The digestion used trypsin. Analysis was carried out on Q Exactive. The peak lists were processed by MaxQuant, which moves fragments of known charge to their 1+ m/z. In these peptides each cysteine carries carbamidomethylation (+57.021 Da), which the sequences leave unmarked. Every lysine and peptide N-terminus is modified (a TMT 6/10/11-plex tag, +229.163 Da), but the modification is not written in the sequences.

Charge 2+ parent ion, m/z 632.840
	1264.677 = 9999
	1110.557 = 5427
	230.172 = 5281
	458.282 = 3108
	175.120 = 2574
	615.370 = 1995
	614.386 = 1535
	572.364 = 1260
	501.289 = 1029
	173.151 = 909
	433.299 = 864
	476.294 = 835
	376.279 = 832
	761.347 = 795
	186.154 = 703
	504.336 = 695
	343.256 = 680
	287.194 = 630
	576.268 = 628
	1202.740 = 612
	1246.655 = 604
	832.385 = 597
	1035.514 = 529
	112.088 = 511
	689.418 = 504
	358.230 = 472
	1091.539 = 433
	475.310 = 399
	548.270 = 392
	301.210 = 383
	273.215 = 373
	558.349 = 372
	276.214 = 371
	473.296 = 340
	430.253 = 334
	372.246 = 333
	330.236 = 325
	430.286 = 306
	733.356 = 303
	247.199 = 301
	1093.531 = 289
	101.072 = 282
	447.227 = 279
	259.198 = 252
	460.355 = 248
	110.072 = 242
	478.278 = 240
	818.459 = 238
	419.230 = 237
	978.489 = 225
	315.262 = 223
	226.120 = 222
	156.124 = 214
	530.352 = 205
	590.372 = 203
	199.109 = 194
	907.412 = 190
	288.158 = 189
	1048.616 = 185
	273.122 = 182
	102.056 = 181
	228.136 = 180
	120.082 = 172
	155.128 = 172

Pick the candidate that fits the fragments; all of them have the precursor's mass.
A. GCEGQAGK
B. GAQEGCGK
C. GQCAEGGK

Option A, GCEGQAGK. Matched b and y fragment ions: 11 for A, 6 for B and 5 for C.

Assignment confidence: near certain, 99%
Marked peaks:
- 1264.677: p
- 230.172: cleaved tag
- 615.370: y4-NH3
- 614.386: y4-H2O
- 433.299: y2
- 376.279: y1
- 761.347: b5
- 504.336: y3
- 287.194: b1
- 576.268: b3
- 832.385: b6
- 689.418: y5
- 548.270: a3
- 733.356: a5
- 101.072: imm(Q)
- 447.227: b2
- 259.198: a1
- 818.459: y6
- 419.230: a2
- 978.489: y7
- 102.056: imm(E)